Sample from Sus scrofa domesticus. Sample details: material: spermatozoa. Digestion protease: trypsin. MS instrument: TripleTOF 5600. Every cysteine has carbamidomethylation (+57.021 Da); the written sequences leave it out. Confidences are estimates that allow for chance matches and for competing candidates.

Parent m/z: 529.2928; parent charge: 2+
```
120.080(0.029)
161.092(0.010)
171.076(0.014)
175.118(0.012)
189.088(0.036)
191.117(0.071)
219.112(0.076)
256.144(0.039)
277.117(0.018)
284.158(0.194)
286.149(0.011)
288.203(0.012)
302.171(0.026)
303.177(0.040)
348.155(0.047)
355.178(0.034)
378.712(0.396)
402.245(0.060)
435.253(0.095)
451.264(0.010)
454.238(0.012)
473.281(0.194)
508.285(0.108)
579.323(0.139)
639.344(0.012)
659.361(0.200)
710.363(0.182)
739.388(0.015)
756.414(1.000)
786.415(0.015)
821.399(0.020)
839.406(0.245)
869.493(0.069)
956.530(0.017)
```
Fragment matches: 756.414 y7 | 378.712 y7^2 | 659.361 y6 | 473.281 y5 | 284.158 b3-H2O | 435.253 y8^2 | 869.493 y8 | 402.245 y4 | 303.177 y3 | 189.088 b2 | 355.178 internal PWA | 302.171 b3 | 956.530 y9 | 739.388 y7-NH3 | 171.076 b2-H2O | 175.118 y1 | 286.149 y3-NH3 | 161.092 a2
Candidate sequences:
* TSLPWAVAGR 0.99
Formula: C48H76N14O13; Calculated monoisotopic mass: 1056.5716 Da; Matched intensity: 70%; Bond coverage: 8 of 9; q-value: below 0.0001; Precursor neutral mass: 1056.571 Da